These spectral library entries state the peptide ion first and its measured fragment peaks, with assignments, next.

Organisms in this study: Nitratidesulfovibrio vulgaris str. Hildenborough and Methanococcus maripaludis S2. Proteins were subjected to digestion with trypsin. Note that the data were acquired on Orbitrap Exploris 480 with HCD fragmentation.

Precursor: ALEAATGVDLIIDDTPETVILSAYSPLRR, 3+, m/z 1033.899
114.94 10
114.95 35
129.10 9
157.13 32 a(2)
175.12 9 y(1)
185.13 31 b(2)
272.13 7 int EAA
285.16 11
314.17 30 b(3)
343.16 9
365.19 7
385.21 25 b(4)
428.25 10 a(5)
436.22 19
456.25 13 b(5)
539.28 9 b(6)-H2O
557.29 12 b(6)
565.27 10
566.27 10
596.31 8 b(7)-H2O
598.32 6
599.33 9
614.32 6 b(7)
636.30 13
637.31 18
652.34 11
653.34 15
669.36 11
670.37 22
695.38 7 b(8)-H2O
713.39 8 b(8)
750.39 6
784.38 9
801.41 18
801.96 8
851.98 37 y(15)++
852.48 59 y(15)++ M+1
888.44 12
909.50 23 y(16)++
910.00 39 y(16)++ M+1
967.02 18 y(17)++
967.51 31 y(17)++ M+1
1016.53 18
1017.51 7
1023.56 47 y(18)++
1024.05 84 y(18)++ M+1
1080.11 31 y(19)++
1080.60 55
1136.64 17 y(20)++
1137.14 50
1194.15 33 y(21)++
1194.65 100
1243.69 9 y(22)++
1244.19 32
1272.20 27 y(23)++
1272.70 99
1314.20 7 y(24)-NH3++
1322.72 22 y(24)++
1323.22 92
1349.73 10 y(25)-NH3++
1358.26 8 y(25)++
1358.74 49
1394.26 24
1458.78 14
Confidence in the match: 0.99

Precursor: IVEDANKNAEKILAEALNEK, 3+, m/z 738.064
102.06 10 immonium E
110.07 6
120.08 13
129.10 52 y(1)-H2O
130.09 6 y(1)-NH3
136.08 8
147.11 13 y(1)
155.08 7
185.17 82 a(2)
197.13 7
201.12 6
213.16 42 b(2)
217.08 14
240.13 6
390.20 15 y(3)
413.20 12
431.21 8
503.29 8 y(4)
508.78 8
556.98 6
557.28 6
574.32 14 y(5)
606.82 6 b(11)++
635.29 9
649.37 10
663.36 18 b(12)++
667.34 7
700.37 15 y(19)+++
703.36 18 y(6)
719.90 6 b(13)++
720.43 7
728.42 8
728.91 11
729.39 6
731.44 9
732.41 10
733.36 11
733.61 16
774.40 45 y(7)
786.44 9
799.42 7
834.46 42 y(15)-NH3++
834.96 100
844.52 8
871.43 6
872.38 7
878.48 10 y(16)++
878.99 13 y(16)++ M+1
887.49 45 y(8)
891.50 16
927.49 7 y(17)-NH3++
936.00 16 y(17)++
936.50 21 y(17)++ M+1
941.52 7
942.02 17
991.52 11 y(18)-H2O++
992.01 19 y(18)-NH3++
998.57 6
1000.53 79 y(18)++
1040.66 7
1050.06 15 y(19)++
1084.53 15 b(10)
1113.55 7
1128.67 7 y(10)
Confidence in the match: 0.90

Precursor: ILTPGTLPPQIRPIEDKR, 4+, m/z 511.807
120.08 82
129.10 25
155.08 6
171.11 7
175.12 13 y(1)
183.15 8
191.12 39
199.18 24 a(2)
211.15 13
215.14 5
217.08 9
219.11 18
227.18 24 b(2)
234.15 12
238.12 9 int TPG-H2O
242.19 8
256.13 15 int TPG
303.22 54 y(2)
328.22 8 b(3)
341.22 5
351.20 7
369.22 11 int LTPG
373.19 16
417.91 7 y(10)+++
430.00 7 y(15)++++
430.25 6 y(15)++++ M+1
450.26 48 y(11)+++
452.25 7
462.26 6
470.26 5
474.59 5
493.78 5
505.76 11
523.79 10
550.32 9
553.34 5
565.33 10 b(6)-H2O
567.00 8
571.35 13
573.00 12 y(15)+++
577.84 7 y(9)++
583.35 6 b(6)
604.82 7
605.31 5
605.83 5
626.37 62 y(10)++
642.39 7
648.33 9
658.36 51
666.38 7 y(11)-NH3++
674.89 100 y(11)++
676.38 5
678.42 8 b(7)-H2O
684.87 6
693.88 27
731.43 10 y(12)++
745.38 67
781.96 9 y(13)++
810.47 24 y(14)++
858.46 21
949.52 13
950.51 6
986.55 10
1046.57 22
Confidence in the match: 0.99

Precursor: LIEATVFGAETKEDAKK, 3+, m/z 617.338
110.07 4
120.08 9 immonium F
129.10 21 y(1)-H2O
130.09 4 y(1)-NH3
147.11 9 y(1)
173.09 4 int AT
173.13 5 int TV-CO
199.18 100 a(2)
201.09 6 int EA
201.12 5 int TV
215.14 3 int IE-CO
219.15 6 int VF-CO
223.16 3
227.18 30 b(2)
243.14 5 int IE
247.14 7 int VF
254.15 4
275.21 4 y(2)
276.17 3
284.12 12 int EAT-H2O
302.14 11 int EAT
314.17 6 int IEA
346.25 10 y(3)
355.20 5
356.22 6 b(3)
361.19 4
373.21 3
383.19 14
401.20 4 int EATV
451.78 6
525.31 15
530.27 4 y(10)-NH3++
532.32 5
538.78 10 y(10)++
548.27 3
582.82 3
590.32 5 y(5)
609.33 4
612.32 30 y(11)++
645.41 7
661.85 16 y(12)++
712.38 20 y(13)++
718.41 3 y(6)
739.39 4 y(14)-NH3++
747.89 25 y(14)++
774.45 15
802.39 3
803.41 24 y(15)-H2O++
812.42 79 y(15)++
819.46 8 y(7)
868.96 10 y(16)++
873.51 3
875.44 8
878.40 4
930.47 6
948.50 9 y(8)
949.48 5
988.52 6
1019.54 6 y(9)
1076.56 35 y(10)
1078.54 7
1223.63 33 y(11)
1278.60 4
1322.69 5 y(12)
Confidence in the match: 0.99